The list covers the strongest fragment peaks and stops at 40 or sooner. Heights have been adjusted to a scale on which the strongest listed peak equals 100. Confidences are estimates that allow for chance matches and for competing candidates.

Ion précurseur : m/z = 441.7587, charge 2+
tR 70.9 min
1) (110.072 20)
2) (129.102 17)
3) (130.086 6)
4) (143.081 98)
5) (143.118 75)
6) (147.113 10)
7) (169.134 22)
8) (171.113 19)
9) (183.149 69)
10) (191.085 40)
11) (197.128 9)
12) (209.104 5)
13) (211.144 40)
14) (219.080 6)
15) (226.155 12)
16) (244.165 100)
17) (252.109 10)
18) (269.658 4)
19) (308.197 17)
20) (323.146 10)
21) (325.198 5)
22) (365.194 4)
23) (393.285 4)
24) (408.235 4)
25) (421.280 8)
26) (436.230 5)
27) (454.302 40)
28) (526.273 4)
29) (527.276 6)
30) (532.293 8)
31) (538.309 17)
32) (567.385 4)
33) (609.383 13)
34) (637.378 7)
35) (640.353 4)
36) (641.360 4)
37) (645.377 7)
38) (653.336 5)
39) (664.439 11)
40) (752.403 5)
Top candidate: SMPIPIPK (almost certain, 99%)
PTMs: none
Formula: C41H71N9O10S
Precursor mass error: -1.8 ppm
Intensity explained: 37%
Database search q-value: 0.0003
Neutral mass: 881.503 Da
Residues whose order the peaks leave open: S1-M2
Ions assigned:
m/z 244.17: y2
m/z 191.09: a2
m/z 454.30: y4
m/z 129.10: y1-18
m/z 308.20: int PIP
m/z 226.16: y2-18
m/z 664.44: y6
m/z 147.11: y1
m/z 421.28: int PIPI
m/z 219.08: b2
m/z 130.09: y1-17
m/z 567.39: y5
m/z 526.27: b5

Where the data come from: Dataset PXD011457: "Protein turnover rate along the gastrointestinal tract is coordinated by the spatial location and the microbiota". The sample originates from Mus musculus. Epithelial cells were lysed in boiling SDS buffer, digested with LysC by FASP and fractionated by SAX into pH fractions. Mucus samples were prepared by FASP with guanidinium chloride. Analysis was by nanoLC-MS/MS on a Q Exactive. Conditions of this sample: fraction: SAX fraction pH 11. Ion dissociation was performed by HCD.